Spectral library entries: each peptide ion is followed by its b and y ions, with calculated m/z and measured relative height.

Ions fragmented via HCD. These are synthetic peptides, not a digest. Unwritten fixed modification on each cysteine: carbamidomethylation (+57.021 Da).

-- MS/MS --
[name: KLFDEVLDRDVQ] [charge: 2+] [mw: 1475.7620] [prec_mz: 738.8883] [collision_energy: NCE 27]
MZ	RA	ion
665.854	1000	b11 2+
147.076	904	y1
1235.590	795	y10
616.320	548	b10 2+
745.384	507	y6
973.495	425	y8
504.282	397	b4
242.186	384	b2
1088.522	356	y9
844.452	342	y7
517.273	301	y4
1348.674	288	y11
632.300	247	y5
732.393	192	b6
845.477	178	b7
389.255	151	b3
633.324	151	b5
1330.700	151	b11
246.145	110	y2
960.504	110	b8
558.806	82	b9 2+
1231.632	41	b10
487.251	27	y8 2+
618.299	27	y10 2+

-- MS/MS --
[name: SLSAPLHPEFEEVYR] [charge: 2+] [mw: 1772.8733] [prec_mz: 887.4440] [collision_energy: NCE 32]
MZ	RA	ion
1068.500	1000	y8
708.351	290	y11 2+
1415.695	200	y11
603.283	180	y9 2+
706.388	140	b7
1205.559	140	y9
288.155	120	b3
201.123	110	b2
175.119	100	y1
787.386	100	y13 2+
743.870	60	y12 2+
842.404	60	y6
1318.643	60	y10
971.447	50	y7
359.193	40	b4
566.293	40	y4

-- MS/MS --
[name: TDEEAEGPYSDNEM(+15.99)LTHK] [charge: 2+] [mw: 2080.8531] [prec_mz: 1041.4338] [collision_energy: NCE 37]
MZ	RA	ion
217.082	1000	b2
346.124	550	b3
284.172	390	y2
385.219	310	y3
475.167	280	b4
1090.483	230	y9
498.303	150	y4
888.424	150	y7
1407.621	150	y12
645.339	140	y5
1003.451	140	y8
546.204	100	b5
1350.599	100	y11
1253.547	60	y10
147.113	50	y1
675.803	50	y11 2+
732.268	40	b7
829.321	40	b8

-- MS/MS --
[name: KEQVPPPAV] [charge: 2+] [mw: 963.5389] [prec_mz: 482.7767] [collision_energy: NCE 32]
MZ	RA	ion
485.272	1000	b4
582.325	790	b5
291.666	740	b5 2+
383.229	480	y4
480.282	410	y5
286.176	320	y3
340.192	240	b6 2+
847.467	190	b8
118.086	180	y1
679.377	110	b6
386.203	60	b3
258.145	40	b2
388.719	30	b7 2+
189.123	20	y2
243.140	20	b4 2+

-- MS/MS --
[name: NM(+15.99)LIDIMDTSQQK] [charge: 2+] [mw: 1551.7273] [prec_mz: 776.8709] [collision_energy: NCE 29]
MZ	RA	ion
262.086	1000	b2
1065.488	740	y9
375.170	600	b3
1178.572	520	y10
837.377	420	y7
1291.656	360	y11
950.461	230	y8
706.337	220	y6
591.310	200	y5
603.281	140	b5
490.262	110	y4
147.113	90	y1
488.254	80	b4
275.171	50	y2
403.230	50	y3
716.365	20	b6

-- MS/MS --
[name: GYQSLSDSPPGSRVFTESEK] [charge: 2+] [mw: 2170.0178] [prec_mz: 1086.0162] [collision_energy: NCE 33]
MZ	RA	ion
1333.675	1000	y12
1420.707	740	y13
710.857	480	y13 2+
363.187	430	y3
436.183	380	b4
911.945	350	y17 2+
1622.766	330	y15
1236.622	320	y11
349.151	290	b3
667.341	240	y12 2+
811.886	230	y15 2+
221.092	200	b2
1535.734	200	y14
593.278	190	y5
975.974	180	y18 2+
868.429	160	y16 2+
147.113	150	y1
492.230	110	y4
549.267	110	b5
740.346	110	y6
751.326	100	b7
276.155	90	y2
1139.569	90	y10
838.358	80	b8
839.415	80	y7
1082.548	80	y9
768.370	40	y14 2+
1735.850	40	y16
636.299	30	b6
1332.618	30	b13

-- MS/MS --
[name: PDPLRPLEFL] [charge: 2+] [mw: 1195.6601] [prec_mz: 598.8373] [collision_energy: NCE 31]
MZ	RA	ion
984.588	1000	y8
213.087	340	b2
279.170	190	y2
918.504	160	b8
132.102	130	y1
1099.615	110	y9
492.797	100	y8 2+
459.756	90	b8 2+
887.535	80	y7
533.290	70	b9 2+

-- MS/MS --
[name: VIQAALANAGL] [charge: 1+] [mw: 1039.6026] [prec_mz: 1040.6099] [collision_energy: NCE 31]
MZ	RA	ion
483.293	1000	b5
412.255	510	b4
596.377	490	b6
341.218	430	b3
852.494	280	b9
667.414	230	b7
213.160	110	b2
781.457	90	b8
558.325	80	y6
374.203	60	y4
260.160	40	y3
445.241	40	y5

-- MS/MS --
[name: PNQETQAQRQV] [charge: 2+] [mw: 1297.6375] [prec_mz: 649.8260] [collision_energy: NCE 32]
MZ	RA	ion
729.400	1000	y6
601.342	798	y5
530.305	438	y4
402.246	371	y3
591.286	303	b10 2+
212.103	281	b2
340.162	202	b3
527.257	191	b9 2+
570.252	191	b5
469.204	146	b4
1053.507	67	b9
246.145	56	y2
698.310	56	b6
769.348	45	b7
897.406	34	b8

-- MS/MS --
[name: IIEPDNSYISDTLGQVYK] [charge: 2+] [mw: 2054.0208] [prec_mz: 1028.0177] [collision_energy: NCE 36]
MZ	RA	ion
1010.515	1000	y9
227.175	980	b2
594.325	770	y5
310.176	740	y2
808.456	490	y7
1123.599	480	y10
409.245	410	y3
147.113	300	y1
923.483	280	y8
707.409	250	y6
1286.663	220	y11
537.303	170	y4
1373.695	130	y12
1699.817	80	y15
356.218	70	b3
1487.738	60	y13
1602.765	40	y14
850.412	30	y15 2+

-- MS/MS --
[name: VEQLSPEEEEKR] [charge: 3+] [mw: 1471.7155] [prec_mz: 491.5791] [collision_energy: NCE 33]
MZ	RA	ion
458.722	1000	y7 2+
502.238	490	y8 2+
916.437	490	y7
229.118	310	b2
1003.469	300	y8
690.342	200	y5
303.214	170	y2
819.384	140	y6
175.119	130	y1
561.299	120	y4
357.177	100	b3
558.780	90	y9 2+
432.257	70	y3
1116.553	70	y9
410.196	40	y6 2+
622.810	30	y10 2+
687.331	30	y11 2+
345.674	10	y5 2+
557.293	10	b5

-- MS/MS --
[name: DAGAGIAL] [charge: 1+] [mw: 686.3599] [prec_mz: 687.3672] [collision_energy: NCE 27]
MZ	RA	ion
372.151	1000	b5
485.235	870	b6
556.273	440	b7
315.130	210	b4
203.139	170	y2
244.093	130	b3
501.303	100	y6
373.245	80	y4
572.340	50	y7
444.282	40	y5
316.223	30	y3
132.102	10	y1
187.071	10	b2

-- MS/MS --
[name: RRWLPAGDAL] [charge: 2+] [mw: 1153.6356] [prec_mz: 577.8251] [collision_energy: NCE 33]
MZ	RA	ion
476.759	1000	b8 2+
543.277	101	y6
512.278	67	b9 2+
132.102	45	y1
203.139	45	y2
612.373	34	b4
313.210	22	b2
390.735	22	b6 2+
419.246	22	b7 2+
656.361	22	y7
499.289	11	b3

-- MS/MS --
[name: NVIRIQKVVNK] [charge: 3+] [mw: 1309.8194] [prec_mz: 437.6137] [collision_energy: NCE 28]
MZ	RA	ion
549.361	1000	y9 2+
598.896	150	y10 2+
459.293	110	y4
261.156	90	y2
214.119	80	b2
492.819	80	y8 2+
360.224	70	y3
147.113	50	y1
587.388	50	y5
476.309	30	b8 2+
951.610	30	b8
724.446	20	b6
294.197	10	y5 2+
596.388	10	b5
828.530	10	y7